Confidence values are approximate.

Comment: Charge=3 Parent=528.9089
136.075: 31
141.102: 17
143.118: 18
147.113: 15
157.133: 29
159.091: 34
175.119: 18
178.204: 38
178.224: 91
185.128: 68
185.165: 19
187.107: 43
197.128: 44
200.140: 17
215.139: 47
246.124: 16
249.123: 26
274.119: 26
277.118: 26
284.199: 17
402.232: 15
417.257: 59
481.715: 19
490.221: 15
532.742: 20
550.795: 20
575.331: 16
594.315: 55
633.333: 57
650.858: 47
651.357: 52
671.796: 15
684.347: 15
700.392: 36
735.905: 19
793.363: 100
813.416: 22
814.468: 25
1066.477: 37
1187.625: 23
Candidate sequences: {"ELFESWC(cam)TDK(gg)R": 0.99}
PTMs: carbamidomethylation on C7 and a diglycine remnant of ubiquitin on K10 | Theoretical neutral mass: 1583.7038 Da | Matched intensity: 31% | Bonds covered: 7 of 10 | Protein match: Cleavage and polyadenylation specificity factor subunit 3 (CPSF3, Q9UKF6) | Residues: 339-349 | Organism: Homo sapiens | Observed mass: 1583.705 Da | Order not fixed by the main ion series: E1-L2, F3-E4, T8-D9
Assigned peaks: imm(W) 159.091, y1 175.119, a2 215.139, y2 417.257, y6-NH3²⁺ 481.715, y6²⁺ 490.221, y4 633.333, y9²⁺ 671.796, y5 793.363, y7 1066.477

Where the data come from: Origin (species): Homo sapiens. Recorded for this sample: strain: HEK293T; material: cells; genotype: mysterin wild type overexpression; extract: K-ε-GG ubiquitin remnant peptide enrichment. Proteolytic enzyme: trypsin. Which instrument and fragmentation? Orbitrap Fusion Lumos and HCD.